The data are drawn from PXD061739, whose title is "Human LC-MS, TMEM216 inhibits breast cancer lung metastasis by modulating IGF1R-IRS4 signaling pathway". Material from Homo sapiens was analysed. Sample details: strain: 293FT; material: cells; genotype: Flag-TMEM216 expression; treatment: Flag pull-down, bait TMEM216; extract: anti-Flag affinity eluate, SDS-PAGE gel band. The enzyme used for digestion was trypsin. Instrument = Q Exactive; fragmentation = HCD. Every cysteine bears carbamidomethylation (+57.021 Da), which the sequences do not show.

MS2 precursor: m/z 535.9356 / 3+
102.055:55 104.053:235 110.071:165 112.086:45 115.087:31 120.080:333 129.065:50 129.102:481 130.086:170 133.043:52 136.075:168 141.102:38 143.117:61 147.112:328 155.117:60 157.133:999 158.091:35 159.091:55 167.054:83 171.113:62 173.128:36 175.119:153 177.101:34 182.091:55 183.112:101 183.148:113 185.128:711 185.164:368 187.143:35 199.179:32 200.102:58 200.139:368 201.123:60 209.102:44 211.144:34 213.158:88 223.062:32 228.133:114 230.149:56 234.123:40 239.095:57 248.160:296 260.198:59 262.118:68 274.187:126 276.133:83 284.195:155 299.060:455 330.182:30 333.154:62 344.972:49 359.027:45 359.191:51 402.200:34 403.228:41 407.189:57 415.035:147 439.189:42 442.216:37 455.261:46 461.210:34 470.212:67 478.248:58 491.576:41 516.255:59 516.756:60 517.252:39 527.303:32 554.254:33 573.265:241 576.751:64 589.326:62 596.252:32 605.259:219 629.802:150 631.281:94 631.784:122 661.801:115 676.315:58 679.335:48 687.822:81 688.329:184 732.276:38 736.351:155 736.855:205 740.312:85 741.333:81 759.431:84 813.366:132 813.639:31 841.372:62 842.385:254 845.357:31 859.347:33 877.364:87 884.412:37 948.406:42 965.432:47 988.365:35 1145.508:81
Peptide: ALVLGGFAHM(+15.99)DTETK
Confidence in the match: 99%
Formula: C70H112N18O23S
Error: -1.2 ppm
Backbone bonds with an ion: 10 of 14
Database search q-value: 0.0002
Protein: Exportin-4 (XPO4, Q9C0E2)
Residues: 754-768
Protein's organism: Homo sapiens
Observed mass: 1604.785 Da
Stretches of unproven order: A1-L2, G6-F7, M10-D11, T12-E13
Labelled peaks: 102.055 = imm(E) | 104.053 = imm(M) | 110.071 = imm(H) | 120.080 = imm(F) | 129.102 = y1-H2O+ | 130.086 = y1-NH3+ | 147.112 = y1+ | 157.133 = a2+ | 185.128 = b2+ | 228.133 = internal LGG | 230.149 = y2-H2O+ | 248.160 = y2+ | 262.118 = internal GGF | 276.133 = internal GFA | 284.195 = b3+ | 333.154 = internal GGFA | 359.191 = y3-H2O+ | 407.189 = y7-CH4SO++ | 439.189 = y7++ | 478.248 = y4+ | 573.265 = y11-CH4SO++ | 576.751 = y10++ | 596.252 = y11-H2O++ | 605.259 = y11++ | 629.802 = y12-CH4SO++ | 661.801 = y12++ | 676.315 = y6-CH4SO+ | 740.312 = y6+ | 813.366 = y7-CH4SO+ | 859.347 = y7-H2O+ | 877.364 = y7+ | 884.412 = y8-CH4SO+ | 948.406 = y8+